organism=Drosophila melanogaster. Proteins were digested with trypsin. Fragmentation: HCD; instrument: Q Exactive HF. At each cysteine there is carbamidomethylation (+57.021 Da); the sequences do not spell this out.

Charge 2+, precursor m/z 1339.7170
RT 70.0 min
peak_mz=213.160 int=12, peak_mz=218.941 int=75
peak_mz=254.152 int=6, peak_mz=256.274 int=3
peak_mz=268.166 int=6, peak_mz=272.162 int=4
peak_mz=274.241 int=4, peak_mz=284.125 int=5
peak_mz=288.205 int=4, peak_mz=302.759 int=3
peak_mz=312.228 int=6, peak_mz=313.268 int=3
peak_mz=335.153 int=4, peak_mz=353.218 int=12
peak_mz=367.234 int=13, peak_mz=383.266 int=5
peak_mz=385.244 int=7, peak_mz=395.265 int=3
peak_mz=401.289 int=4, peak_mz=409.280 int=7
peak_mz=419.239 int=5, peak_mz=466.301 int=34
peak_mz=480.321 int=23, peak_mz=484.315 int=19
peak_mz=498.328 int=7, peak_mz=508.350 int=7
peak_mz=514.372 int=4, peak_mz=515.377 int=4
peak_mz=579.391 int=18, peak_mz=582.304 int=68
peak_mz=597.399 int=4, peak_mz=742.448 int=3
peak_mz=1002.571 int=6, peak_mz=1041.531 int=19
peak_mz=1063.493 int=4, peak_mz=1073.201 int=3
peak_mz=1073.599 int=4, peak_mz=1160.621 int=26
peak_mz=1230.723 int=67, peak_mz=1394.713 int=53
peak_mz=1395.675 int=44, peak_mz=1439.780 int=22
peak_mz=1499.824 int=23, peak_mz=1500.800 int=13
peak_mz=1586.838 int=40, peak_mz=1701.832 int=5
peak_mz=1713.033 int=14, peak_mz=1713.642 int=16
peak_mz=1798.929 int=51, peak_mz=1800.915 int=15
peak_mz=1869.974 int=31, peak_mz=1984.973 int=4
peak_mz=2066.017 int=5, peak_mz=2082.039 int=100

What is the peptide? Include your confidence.
* IVVATLPDAPDSPEISANSGTEILLR, probability 99%

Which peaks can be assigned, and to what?
b2 at 213.160, int. VAT-H2O at 254.152, int. VAT at 272.162, int. PDA at 284.125, y2 at 288.205, b3 at 312.228, b4 at 383.266, int. VATL at 385.244, y3 at 401.289, b5-H2O at 466.301, b5 at 484.315, y4 at 514.372, b6-H2O at 579.391, b6 at 597.399, y9 at 1002.571, y20²⁺ at 1041.531, y10 at 1073.599, y11 at 1160.621, y14 at 1499.824, b15-H2O at 1500.800, y15 at 1586.838, y17 at 1798.929, y18 at 1869.974, y19 at 1984.973, y20 at 2082.039

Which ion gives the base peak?
Peak at m/z 2082.039, assigned y20: the last 20 residues (PDAPDSPEISANSGTEILLR), charge 1+.